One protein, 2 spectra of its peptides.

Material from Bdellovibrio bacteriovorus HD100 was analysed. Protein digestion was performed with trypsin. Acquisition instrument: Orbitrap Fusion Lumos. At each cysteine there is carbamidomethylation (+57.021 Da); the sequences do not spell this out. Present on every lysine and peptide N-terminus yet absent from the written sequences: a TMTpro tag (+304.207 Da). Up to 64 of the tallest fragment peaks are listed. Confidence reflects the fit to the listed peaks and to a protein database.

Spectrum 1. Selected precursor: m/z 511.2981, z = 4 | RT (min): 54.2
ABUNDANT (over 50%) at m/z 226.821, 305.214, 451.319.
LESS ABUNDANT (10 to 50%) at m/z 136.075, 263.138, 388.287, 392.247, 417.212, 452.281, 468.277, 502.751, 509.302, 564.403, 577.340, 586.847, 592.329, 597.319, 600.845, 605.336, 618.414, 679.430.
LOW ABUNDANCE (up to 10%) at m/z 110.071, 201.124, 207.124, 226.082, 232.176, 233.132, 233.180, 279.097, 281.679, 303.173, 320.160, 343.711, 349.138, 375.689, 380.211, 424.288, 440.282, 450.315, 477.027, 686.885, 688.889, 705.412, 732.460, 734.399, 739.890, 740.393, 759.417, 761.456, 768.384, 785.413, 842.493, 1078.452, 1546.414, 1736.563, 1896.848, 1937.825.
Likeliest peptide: YENGKYDIK
Reliability: 0.99
Fragment annotation: y_1 (451.319), intact tag (305.214), b_1 (468.277), Imm-Y (136.075), b_5(2+) (600.845), b_2 (597.319), y_3 (679.430), y_2 (564.403), b_5-NH3(2+) (592.329), a_4 (740.393), b_7(2+) (739.890), a_1 (440.282), internal YD (279.097), y_4 (842.493), b_4 (768.384)

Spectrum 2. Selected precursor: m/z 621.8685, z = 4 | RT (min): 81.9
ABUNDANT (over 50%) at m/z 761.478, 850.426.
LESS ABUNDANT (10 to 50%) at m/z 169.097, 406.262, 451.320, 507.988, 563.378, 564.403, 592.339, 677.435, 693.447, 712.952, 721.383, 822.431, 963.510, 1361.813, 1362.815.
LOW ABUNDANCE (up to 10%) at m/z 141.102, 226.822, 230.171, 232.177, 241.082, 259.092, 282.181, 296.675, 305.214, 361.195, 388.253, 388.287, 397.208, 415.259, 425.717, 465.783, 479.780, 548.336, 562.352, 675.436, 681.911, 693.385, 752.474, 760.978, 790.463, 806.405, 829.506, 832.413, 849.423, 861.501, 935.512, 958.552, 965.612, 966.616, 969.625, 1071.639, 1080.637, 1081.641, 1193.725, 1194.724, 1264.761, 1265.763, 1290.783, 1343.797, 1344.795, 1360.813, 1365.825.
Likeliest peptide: TWEEIPALDKELK
Reliability: 0.99
Fragment annotation: b_4 (850.426), y_8(2+) (761.478), b_3 (721.383), y_1 (451.320), b_5 (963.510), y_6(2+) (677.435), b_2 (592.339), y_4(2+) (563.378), y_2 (564.403), b_1 (406.262), y_7(2+) (712.952), y_8(3+) (507.988), a_4 (822.431), internal PA (169.097), y_3 (693.447), intact tag (305.214), internal PA-CO (141.102), internal PALD (397.208), internal PALDKE (958.552), a_5 (935.512), internal DK (548.336), internal LDKE (790.463), internal IPA (282.181), y_3-H2O (675.436), internal PALDK (829.506), internal EE-H2O (241.082), internal EE (259.092), a_3 (693.385), internal KE (562.352), y_8-H2O(2+) (752.474), b_4-H2O (832.413)

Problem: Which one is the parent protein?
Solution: Maltose/maltodextrin-binding periplasmic protein (malE, P0AEX9, Escherichia coli).

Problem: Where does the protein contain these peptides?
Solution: TWEEIPALDKELK (154-166), YENGKYDIK (197-205).

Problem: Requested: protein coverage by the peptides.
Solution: 6% (22 of 396 residues).